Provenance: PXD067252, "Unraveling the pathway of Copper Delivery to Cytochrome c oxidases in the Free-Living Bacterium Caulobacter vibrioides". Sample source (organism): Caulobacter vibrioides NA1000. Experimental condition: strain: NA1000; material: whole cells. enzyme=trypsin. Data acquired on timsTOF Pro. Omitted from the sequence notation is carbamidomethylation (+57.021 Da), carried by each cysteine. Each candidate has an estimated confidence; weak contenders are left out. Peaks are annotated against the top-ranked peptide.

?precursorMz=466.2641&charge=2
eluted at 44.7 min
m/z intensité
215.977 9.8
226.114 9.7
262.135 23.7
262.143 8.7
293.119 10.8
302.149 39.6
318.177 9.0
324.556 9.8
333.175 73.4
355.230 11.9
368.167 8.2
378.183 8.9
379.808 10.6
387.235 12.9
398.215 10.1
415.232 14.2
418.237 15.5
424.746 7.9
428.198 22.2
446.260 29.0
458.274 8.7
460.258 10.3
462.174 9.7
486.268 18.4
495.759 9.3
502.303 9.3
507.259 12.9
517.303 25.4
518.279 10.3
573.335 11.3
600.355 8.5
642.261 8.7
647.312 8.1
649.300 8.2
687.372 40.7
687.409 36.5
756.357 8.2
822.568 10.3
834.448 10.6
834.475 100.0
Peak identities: y2 = 262.143 | b3 = 302.149 | y3 = 333.175 | b4 = 415.232 | y4 = 446.260 | a5 = 458.274 | b5 = 486.268 | y5 = 517.303 | y7 = 687.409 | y8 = 834.475
Top hit: PFGLALADK [99%]
Mods: none
Calculated monoisotopic mass: 930.5175 Da
Intensity explained: 50%
Bonds covered: 7 of 8
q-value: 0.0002
From protein: Alanine dehydrogenase (CCNA_03689, A0A0H3CC84)
Cleavage: one end was not made by the enzyme